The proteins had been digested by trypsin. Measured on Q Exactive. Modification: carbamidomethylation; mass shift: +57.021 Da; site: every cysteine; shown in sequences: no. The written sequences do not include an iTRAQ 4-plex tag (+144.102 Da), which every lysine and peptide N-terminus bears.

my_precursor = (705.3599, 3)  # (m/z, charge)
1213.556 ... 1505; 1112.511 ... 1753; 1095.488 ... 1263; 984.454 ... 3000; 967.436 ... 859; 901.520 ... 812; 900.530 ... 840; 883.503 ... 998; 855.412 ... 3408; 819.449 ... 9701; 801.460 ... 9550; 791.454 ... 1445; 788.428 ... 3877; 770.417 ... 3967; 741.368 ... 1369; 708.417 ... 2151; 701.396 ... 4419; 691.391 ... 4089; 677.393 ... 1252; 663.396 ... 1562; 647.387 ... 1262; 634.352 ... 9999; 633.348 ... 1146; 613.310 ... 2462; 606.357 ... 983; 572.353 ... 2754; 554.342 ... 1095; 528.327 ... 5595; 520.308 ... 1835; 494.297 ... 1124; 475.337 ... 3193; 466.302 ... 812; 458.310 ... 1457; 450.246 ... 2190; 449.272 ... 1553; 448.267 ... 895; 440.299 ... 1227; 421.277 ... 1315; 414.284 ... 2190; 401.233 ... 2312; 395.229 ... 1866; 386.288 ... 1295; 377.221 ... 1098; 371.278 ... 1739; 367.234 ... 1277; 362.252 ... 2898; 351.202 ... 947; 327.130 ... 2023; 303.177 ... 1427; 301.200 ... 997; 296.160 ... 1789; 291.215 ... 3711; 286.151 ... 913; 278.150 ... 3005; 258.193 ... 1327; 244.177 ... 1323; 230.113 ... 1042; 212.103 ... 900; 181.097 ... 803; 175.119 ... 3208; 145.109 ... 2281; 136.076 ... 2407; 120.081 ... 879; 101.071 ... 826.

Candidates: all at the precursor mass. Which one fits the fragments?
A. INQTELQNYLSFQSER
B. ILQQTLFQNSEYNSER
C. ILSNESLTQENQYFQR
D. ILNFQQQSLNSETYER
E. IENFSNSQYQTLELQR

C.

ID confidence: confident
Explained peaks: Imm-Q = 101.071 | Imm-F = 120.081 | Imm-Y = 136.076 | cleaved tag = 145.109 | y1 = 175.119 | b1 = 258.193 | y2-NH3 = 286.151 | y2 = 303.177 | b2 = 371.278 | b3-H2O = 440.299 | y3 = 450.246 | b3 = 458.310 | b4-H2O = 554.342 | b4 = 572.353 | y4 = 613.310 | b5 = 701.396 | y5 = 741.368 | b6-H2O = 770.417 | b6 = 788.428 | y6 = 855.412 | b7-H2O = 883.503 | b7 = 901.520 | y7-NH3 = 967.436 | y7 = 984.454 | y8-NH3 = 1095.488 | y8 = 1112.511 | y9 = 1213.556